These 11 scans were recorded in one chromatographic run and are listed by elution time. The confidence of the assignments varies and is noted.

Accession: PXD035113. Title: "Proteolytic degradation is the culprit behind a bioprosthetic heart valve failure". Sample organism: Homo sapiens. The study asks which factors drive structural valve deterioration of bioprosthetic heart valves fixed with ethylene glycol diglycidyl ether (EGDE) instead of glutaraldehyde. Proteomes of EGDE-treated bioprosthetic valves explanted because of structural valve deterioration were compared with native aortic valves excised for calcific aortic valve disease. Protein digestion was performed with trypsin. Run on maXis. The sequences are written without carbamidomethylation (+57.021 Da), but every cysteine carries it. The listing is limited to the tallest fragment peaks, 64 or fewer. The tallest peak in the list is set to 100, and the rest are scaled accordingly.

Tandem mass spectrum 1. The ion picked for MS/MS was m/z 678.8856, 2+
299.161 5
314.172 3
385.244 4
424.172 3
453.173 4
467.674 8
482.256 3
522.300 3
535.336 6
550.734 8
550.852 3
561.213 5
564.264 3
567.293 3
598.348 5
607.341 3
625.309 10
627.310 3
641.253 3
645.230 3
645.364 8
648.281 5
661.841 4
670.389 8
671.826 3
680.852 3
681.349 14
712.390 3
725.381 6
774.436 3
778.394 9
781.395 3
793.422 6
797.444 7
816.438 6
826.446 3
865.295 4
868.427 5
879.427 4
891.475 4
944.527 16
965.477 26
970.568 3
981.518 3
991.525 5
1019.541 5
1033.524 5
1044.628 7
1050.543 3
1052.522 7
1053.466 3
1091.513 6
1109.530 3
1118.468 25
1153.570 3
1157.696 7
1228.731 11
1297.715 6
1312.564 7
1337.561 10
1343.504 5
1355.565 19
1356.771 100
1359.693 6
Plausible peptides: {"EALVKGNPPIYR": 0.90}
Assignments:
mz,ion
314.172,b3
522.300,y9++
598.348,b6
645.364,y5
712.390,b7
816.438,y7
944.527,y8

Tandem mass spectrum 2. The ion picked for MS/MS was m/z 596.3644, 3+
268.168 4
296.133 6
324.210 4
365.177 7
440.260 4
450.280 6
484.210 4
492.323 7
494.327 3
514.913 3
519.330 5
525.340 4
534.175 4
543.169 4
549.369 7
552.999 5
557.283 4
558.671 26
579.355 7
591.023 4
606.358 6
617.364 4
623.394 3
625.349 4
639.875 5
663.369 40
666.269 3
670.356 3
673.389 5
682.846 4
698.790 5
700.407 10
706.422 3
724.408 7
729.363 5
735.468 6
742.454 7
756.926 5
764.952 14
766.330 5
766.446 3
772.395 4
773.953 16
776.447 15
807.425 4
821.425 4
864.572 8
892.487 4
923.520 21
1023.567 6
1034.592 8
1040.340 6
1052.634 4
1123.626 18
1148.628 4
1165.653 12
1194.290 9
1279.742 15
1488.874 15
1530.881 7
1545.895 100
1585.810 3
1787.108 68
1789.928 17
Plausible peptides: {"LKGPLLNKFLTTAKDK": 0.90}
Assignments:
mz,ion
492.323,b5-NH3
558.671,y15+++
639.875,y11++
663.369,y6
776.447,y7
864.572,b8
923.520,y8
1034.592,y9-NH3
1148.628,y10-NH3
1165.653,y10
1488.874,y13
1545.895,y14

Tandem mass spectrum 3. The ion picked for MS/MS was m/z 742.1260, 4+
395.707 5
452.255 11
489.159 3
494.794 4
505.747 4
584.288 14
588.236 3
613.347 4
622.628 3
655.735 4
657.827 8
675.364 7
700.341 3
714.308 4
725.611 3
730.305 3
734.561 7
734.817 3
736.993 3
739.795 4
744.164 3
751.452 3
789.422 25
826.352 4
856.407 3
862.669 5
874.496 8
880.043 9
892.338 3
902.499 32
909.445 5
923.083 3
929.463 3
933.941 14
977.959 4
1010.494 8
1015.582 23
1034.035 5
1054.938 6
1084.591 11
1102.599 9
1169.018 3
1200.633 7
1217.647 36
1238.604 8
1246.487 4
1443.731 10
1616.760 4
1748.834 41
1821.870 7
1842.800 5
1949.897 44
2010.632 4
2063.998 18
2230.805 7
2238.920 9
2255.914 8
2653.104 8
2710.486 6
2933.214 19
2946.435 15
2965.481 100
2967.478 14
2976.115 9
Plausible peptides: {"HRQGPVNLLSDPEQGVEVTGQYEREK": 0.90}
Assignments:
mz,ion
505.747,y8++
675.364,b6
789.422,b7
902.499,b8
909.445,y7
1010.494,y8
1015.582,b9
1084.591,b10-H2O
1102.599,b10
1200.633,b11-NH3
1217.647,b11
1238.604,y10
1443.731,b13
1748.834,y15
2063.998,y18
2965.481,prec

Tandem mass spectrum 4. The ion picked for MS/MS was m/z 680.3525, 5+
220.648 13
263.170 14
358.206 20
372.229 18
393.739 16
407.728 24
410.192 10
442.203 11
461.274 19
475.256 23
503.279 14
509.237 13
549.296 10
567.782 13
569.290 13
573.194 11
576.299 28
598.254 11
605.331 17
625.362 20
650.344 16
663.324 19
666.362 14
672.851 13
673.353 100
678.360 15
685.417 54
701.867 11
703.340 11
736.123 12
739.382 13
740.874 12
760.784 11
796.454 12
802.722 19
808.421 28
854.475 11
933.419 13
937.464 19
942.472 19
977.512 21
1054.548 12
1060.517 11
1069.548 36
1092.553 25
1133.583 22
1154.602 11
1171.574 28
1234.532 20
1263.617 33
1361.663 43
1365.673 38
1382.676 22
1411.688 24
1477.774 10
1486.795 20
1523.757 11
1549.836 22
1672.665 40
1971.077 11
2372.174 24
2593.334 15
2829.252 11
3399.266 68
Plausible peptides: {"SKRMPITYDNGFLFIHTDKPVYTPDQSVK": 0.90}
Assignments:
mz,ion
372.229,b3
407.728,b7++
461.274,y4
475.256,internal-PITY
503.279,b4
576.299,y5
673.353,y6
739.382,y13++
796.454,b7-H2O
937.464,y8
977.512,b8
1060.517,b18-NH3++
1092.553,b9
1133.583,y10
1263.617,b11
1477.774,y13
1523.757,b13

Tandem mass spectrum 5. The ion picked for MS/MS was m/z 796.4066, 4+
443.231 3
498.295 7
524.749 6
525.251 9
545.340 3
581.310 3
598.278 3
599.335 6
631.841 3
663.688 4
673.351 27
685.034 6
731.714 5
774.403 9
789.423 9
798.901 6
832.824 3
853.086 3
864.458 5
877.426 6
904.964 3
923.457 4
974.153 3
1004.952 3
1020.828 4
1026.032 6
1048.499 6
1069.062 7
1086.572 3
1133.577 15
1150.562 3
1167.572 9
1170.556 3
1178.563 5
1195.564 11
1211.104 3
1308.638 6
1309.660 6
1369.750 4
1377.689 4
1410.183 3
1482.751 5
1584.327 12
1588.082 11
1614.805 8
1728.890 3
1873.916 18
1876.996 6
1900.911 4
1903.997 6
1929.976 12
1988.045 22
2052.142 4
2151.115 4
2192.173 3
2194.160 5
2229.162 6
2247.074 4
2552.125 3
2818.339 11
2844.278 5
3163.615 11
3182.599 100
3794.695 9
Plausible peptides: {"RMPITYDNGFLFIHTDKPVYTPDQSVK": 0.99}
Assignments:
mz,ion
443.231,internal-MPIT
498.295,b4
524.749,b9++
598.278,b10++
599.335,b5
673.351,y6
774.403,y7
798.901,y14-H2O++
864.458,y15++
877.426,b7
1048.499,b9
1133.577,y10
1167.572,a10
1195.564,b10
1211.104,y21++
1308.638,b11
1614.805,y14
1988.045,y17
2192.173,y19
3182.599,prec

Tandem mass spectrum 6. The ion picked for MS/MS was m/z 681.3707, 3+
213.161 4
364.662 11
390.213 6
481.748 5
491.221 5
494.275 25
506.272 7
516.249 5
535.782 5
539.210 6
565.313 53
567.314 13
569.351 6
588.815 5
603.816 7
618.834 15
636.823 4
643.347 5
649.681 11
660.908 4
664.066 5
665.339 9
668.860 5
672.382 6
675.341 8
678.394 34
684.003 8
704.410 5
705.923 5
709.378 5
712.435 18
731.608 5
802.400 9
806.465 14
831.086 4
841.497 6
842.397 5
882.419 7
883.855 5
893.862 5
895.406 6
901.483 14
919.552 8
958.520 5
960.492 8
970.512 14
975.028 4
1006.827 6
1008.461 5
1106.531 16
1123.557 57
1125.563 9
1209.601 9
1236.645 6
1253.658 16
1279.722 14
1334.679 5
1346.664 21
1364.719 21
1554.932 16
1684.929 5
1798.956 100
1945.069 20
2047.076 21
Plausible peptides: {"LQAFRQDTYLQIAAFTR": 0.90}
Assignments:
mz,ion
494.275,y4
565.313,y5
618.834,b10++
678.394,y6
806.465,y7
919.552,y8
960.492,b8
1106.531,b9-NH3
1123.557,b9
1236.645,b10
1346.664,b11-H2O
1364.719,b11

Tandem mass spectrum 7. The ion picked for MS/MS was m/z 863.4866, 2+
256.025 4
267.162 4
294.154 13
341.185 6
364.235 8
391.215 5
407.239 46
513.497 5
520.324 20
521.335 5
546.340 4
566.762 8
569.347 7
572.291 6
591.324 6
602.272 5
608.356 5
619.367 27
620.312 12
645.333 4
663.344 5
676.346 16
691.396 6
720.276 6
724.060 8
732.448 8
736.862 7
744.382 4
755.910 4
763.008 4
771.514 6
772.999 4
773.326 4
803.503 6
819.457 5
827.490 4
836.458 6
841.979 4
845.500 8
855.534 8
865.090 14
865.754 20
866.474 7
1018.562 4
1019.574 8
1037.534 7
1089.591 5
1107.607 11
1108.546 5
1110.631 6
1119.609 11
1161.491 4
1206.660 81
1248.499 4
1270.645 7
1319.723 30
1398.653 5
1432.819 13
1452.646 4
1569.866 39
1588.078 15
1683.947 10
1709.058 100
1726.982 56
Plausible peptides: {"RPSKPHMFPKILM[Oxidation]K": 0.80, "something else": 0.20}
Assignments:
mz,ion
294.154,y2
407.239,y3
520.324,y4
1206.660,b10
1319.723,b11
1432.819,b12
1569.866,y13

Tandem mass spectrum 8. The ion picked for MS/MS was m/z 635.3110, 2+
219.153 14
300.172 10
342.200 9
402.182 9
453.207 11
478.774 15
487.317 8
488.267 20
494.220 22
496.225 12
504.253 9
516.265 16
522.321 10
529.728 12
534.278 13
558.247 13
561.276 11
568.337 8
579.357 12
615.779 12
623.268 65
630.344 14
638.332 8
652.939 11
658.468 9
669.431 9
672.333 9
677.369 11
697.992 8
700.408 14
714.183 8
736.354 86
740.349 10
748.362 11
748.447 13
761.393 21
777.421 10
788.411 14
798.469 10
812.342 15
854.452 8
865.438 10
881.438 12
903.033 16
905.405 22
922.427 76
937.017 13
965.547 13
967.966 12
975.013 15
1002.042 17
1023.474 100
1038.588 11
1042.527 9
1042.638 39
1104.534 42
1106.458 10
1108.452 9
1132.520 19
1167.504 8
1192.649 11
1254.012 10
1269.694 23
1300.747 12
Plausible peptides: {"FVTWIEGMMR": 0.99}
Assignments:
mz,ion
219.153,a2
300.172,internal-WI
453.207,y7-NH3++
494.220,y4
516.265,b4-H2O
534.278,b4
623.268,y5
736.354,y6
905.405,y7-NH3
922.427,y7
1023.474,y8
1104.534,y9-H2O

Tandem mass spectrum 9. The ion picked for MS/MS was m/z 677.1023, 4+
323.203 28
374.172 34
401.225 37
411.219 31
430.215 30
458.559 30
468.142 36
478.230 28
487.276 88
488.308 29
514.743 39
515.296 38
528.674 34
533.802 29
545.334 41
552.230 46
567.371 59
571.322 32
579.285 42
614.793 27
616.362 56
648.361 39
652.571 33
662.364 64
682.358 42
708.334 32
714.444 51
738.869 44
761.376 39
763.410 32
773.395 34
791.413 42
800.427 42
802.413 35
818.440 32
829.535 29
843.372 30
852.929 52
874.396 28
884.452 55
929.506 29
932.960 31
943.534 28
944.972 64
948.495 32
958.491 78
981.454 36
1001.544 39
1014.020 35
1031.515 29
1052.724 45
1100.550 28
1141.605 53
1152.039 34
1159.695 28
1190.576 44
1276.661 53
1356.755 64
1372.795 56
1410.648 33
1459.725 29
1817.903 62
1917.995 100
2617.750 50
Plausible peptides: {"LKSWFEPLVEDM[Oxidation]QRQWAGLVEK": 0.80, "LKSWFEPLVEDMQRQW[Oxidation]AGLVEK": 0.10}
Too few site-determining ions to place the modification firmly.
Assignments for the leading candidate:
mz,ion
374.172,internal-FEP
488.308,y4
515.296,b4
545.334,y5
616.362,y6
662.364,b5
738.869,y12++
763.410,a6
773.395,b6-H2O
791.413,b6
852.929,y14++
1001.544,b8
1100.550,b18-H2O++
1459.725,y12-NH3
1817.903,y15

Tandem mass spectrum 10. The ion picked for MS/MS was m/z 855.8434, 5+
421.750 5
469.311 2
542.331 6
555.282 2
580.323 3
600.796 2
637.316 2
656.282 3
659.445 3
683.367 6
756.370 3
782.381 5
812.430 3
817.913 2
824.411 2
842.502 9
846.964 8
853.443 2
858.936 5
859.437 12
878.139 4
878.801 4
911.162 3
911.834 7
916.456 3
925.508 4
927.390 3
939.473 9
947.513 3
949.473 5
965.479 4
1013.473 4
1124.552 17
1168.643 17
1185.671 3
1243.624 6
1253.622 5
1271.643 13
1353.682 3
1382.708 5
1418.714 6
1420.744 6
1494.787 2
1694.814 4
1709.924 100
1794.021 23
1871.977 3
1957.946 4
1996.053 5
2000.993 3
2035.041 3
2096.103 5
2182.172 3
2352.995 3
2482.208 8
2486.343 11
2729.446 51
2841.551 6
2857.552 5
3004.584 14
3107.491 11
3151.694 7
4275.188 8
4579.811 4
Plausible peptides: {"MSAQTHGLLGQFFQPFDFKVSDIRPGSDPTKPDATLVVK": 0.90}
Assignments:
mz,ion
421.750,y8++
656.282,b6
842.502,y8
878.139,y24+++
939.473,b9
1124.552,b11
1185.671,y22++
1243.624,a12
1253.622,b12-H2O
1271.643,b12
1418.714,b13
1420.744,y26-NH3++
1794.021,y17
1996.053,y19
2482.208,b22
2729.446,y25
2857.552,y26
3004.584,y27
3107.491,b28
3151.694,y28
4275.188,prec

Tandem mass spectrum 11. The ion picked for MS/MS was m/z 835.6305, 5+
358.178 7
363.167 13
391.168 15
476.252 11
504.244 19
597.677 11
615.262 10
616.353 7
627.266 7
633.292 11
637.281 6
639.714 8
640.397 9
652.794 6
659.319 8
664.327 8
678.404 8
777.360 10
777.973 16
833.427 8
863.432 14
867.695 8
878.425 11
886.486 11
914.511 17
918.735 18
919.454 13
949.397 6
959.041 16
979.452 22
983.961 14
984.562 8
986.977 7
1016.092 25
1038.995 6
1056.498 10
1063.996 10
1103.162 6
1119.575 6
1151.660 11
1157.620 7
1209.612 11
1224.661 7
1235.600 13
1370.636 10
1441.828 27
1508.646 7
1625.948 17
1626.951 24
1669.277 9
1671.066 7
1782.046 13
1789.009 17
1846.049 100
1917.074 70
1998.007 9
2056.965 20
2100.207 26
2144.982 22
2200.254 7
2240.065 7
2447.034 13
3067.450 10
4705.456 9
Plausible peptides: {"AGDFLEANYMNLQRSYTVAIAGYALAQM[Oxidation]GRLKGPLLNK": 0.90}
Assignments:
mz,ion
363.167,a4
391.168,b4
476.252,a5
504.244,b5
633.292,b6
777.973,y14++
886.486,y16-NH3++
959.041,y18++
979.452,b17-NH3++
1063.996,b19-H2O++
1157.620,y31+++
1441.828,y13
1625.948,y15
1626.951,y15 M+1
1782.046,y17-CH4SO
1789.009,y16
1846.049,y17
1917.074,y18
2056.965,b18-NH3
2144.982,b19
2200.254,y21
2240.065,b20-H2O